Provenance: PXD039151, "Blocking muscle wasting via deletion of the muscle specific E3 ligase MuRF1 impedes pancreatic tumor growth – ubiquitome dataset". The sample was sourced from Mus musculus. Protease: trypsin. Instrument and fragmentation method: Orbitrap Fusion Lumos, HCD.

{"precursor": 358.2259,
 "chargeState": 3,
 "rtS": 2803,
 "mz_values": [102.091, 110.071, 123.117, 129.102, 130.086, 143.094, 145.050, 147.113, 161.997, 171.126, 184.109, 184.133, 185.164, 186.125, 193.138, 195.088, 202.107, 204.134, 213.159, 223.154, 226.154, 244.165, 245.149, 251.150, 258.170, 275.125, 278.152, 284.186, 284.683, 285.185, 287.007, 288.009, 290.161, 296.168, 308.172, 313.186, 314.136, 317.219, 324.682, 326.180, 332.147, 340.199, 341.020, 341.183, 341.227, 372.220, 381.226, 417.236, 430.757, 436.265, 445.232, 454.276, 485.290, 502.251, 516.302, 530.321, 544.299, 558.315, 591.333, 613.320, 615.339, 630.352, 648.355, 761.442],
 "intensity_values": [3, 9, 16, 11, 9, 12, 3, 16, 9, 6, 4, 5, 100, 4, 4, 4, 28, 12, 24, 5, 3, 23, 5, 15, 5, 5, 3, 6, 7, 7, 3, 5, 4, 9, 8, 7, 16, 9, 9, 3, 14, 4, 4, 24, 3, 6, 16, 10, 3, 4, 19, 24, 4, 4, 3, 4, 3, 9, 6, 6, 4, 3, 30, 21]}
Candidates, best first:
1. VIVLGHHLGK (prob. 0.99)
PTMs: none
Elemental formula: C50H85N15O11
Matched intensity: 58%
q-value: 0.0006
Measured neutral mass: 1071.656 Da
Termini: one end was not made by the enzyme
Annotated peaks:
| m/z | ion |
|---|---|
| 147.113 | y1 |
| 204.134 | y2 |
| 317.219 | y3 |
| 454.276 | y4 |
| 591.333 | y5 |
| 296.168 | y5 2+ |
| 648.355 | y6 |
| 324.682 | y6 2+ |
| 761.442 | y7 |
| 381.226 | y7 2+ |
| 430.757 | y8 2+ |
| 213.159 | b2 |
| 129.102 | y1-H2O |
| 130.086 | y1-NH3 |
| 186.125 | y2-H2O |
| 436.265 | y4-H2O |
| 185.164 | a2 |
| 195.088 | GH internal |
| 223.154 | HL-CO internal |
| 251.150 | HL internal |
| 275.125 | HH internal |
| 308.172 | LGH internal |
| 332.147 | GHH internal |
| 445.232 | LGHH internal |
| 110.071 | imm H |